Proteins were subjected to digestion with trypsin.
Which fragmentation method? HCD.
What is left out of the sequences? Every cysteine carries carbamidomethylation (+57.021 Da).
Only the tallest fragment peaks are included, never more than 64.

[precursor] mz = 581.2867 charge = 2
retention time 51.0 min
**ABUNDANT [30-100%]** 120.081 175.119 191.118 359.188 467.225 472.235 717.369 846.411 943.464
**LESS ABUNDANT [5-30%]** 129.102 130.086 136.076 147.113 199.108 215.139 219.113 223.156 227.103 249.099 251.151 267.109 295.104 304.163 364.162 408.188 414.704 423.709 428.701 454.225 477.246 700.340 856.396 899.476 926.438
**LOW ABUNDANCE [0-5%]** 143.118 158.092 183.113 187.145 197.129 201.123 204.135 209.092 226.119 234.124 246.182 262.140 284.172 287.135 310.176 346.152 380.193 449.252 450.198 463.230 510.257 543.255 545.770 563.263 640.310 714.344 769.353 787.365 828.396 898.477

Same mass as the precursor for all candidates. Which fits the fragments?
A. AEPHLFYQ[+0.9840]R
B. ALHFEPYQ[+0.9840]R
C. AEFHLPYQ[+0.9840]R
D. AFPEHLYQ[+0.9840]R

D, peptide AFPEHLYQ[+0.9840]R. Ion types: b and y; matched: 4 for A, 4 for B, 4 for C and 11 for D.

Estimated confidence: 0.99
Ions assigned:
* 120.08 = imm F
* 136.08 = imm Y
* 158.09 = y1-NH3
* 175.12 = y1
* 191.12 = a2
* 199.11 = PE-CO internal
* 209.09 = PE-H2O internal
* 219.11 = b2
* 223.16 = HL-CO internal
* 227.10 = PE internal
* 249.10 = EH-H2O internal
* 251.15 = HL internal
* 267.11 = EH internal
* 287.14 = y2-NH3
* 304.16 = y2
* 346.15 = PEH-H2O internal
* 359.19 = y5²⁺
* 364.16 = PEH internal
* 380.19 = EHL internal
* 414.70 = y6-H2O²⁺
* 423.71 = y6²⁺
* 450.20 = y3-NH3
* 463.23 = y7-H2O²⁺
* 467.23 = y3
* 472.24 = y7²⁺
* 477.25 = PEHL internal
* 543.26 = EHLY internal
* 545.77 = y8²⁺
* 640.31 = PEHLY internal
* 700.34 = y5-NH3
* 717.37 = y5
* 769.35 = PEHLYQ[+0.9840] internal
* 828.40 = y6-H2O
* 846.41 = y6
* 926.44 = y7-NH3
* 943.46 = y7